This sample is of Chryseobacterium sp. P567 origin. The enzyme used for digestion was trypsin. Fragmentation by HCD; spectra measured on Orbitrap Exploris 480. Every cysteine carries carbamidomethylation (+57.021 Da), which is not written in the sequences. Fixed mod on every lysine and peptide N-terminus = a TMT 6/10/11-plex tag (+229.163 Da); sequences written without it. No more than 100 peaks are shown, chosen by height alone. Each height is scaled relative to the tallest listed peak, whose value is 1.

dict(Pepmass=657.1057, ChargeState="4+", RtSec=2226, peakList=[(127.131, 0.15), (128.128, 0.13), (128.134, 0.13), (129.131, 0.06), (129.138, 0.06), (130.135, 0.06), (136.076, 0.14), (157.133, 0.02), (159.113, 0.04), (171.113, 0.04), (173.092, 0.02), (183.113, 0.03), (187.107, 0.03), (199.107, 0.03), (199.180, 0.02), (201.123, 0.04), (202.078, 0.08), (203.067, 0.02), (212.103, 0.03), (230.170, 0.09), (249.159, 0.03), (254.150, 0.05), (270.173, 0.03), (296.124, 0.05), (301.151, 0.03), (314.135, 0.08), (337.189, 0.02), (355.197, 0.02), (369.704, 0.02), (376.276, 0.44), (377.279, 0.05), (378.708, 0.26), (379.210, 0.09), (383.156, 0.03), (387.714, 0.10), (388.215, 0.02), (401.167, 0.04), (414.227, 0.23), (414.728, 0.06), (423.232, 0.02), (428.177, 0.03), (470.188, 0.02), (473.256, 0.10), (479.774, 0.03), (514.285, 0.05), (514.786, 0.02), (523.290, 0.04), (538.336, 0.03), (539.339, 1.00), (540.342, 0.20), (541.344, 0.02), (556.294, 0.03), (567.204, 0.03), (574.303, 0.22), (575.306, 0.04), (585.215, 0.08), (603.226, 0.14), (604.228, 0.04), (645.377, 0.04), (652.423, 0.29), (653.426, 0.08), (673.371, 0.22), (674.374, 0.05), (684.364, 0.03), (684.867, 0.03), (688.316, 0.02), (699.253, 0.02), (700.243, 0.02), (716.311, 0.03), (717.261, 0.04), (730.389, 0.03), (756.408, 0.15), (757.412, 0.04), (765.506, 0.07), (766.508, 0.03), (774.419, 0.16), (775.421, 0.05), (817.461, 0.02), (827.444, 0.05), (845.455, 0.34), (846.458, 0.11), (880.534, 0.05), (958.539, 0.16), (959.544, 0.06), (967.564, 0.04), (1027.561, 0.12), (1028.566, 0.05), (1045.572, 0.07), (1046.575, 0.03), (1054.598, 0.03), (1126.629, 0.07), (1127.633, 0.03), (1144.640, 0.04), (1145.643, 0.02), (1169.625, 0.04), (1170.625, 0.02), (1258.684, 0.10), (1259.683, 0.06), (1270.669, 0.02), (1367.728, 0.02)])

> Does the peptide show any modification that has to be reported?
No reportable modification.

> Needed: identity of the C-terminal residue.
It is lysine (K).

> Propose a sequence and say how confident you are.
* AGDTVTAISVNPTDSSDLLYK [0.99]

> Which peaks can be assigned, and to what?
{"127.131": "reporter", "128.128": "reporter", "128.134": "reporter", "129.131": "reporter", "129.138": "reporter", "130.135": "reporter", "136.076": "Y immonium", "159.113": "internal SV-CO", "171.113": "internal PT-CO", "173.092": "internal TA", "183.113": "internal TV-H2O", "187.107": "internal SV", "199.107": "internal PT", "201.123": "internal TV", "203.067": "internal DS", "212.103": "internal NP", "230.170": "tag ion", "270.173": "y2²⁺", "296.124": "internal PTD-H2O", "301.151": "internal SVN", "314.135": "internal PTD", "376.276": "y1", "377.279": "y1 13C", "401.167": "internal PTDS", "428.177": "internal NPTD", "473.256": "b3", "539.339": "y2", "540.342": "y2 13C", "541.344": "y2 13C2", "556.294": "b4-H2O", "574.303": "b4", "575.306": "b4 13C", "603.226": "internal PTDSSD", "604.228": "internal PTDSSD 13C", "645.377": "a5", "652.423": "y3", "653.426": "y3 13C", "673.371": "b5", "674.374": "b5 13C", "684.364": "y10²⁺", "684.867": "y10²⁺ 13C", "756.408": "b6-H2O", "757.412": "b6-H2O 13C", "765.506": "y4", "766.508": "y4 13C", "774.419": "b6", "775.421": "b6 13C", "817.461": "a7", "827.444": "b7-H2O", "845.455": "b7", "846.458": "b7 13C", "880.534": "y5", "958.539": "b8", "959.544": "b8 13C", "967.564": "y6", "1027.561": "b9-H2O", "1028.566": "b9-H2O 13C", "1045.572": "b9", "1046.575": "b9 13C", "1054.598": "y7", "1126.629": "b10-H2O", "1127.633": "b10-H2O 13C", "1144.640": "b10", "1145.643": "b10 13C", "1169.625": "y8", "1170.625": "y8 13C", "1258.684": "b11", "1259.683": "b11 13C", "1270.669": "y9", "1367.728": "y10"}

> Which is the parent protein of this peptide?
Electron transfer flavoprotein subunit alpha/FixB family protein (EG352_04240, A0A1Z3W113, Chryseobacterium indologenes), residues 32 to 52; it is shared, with other genes numbering 2.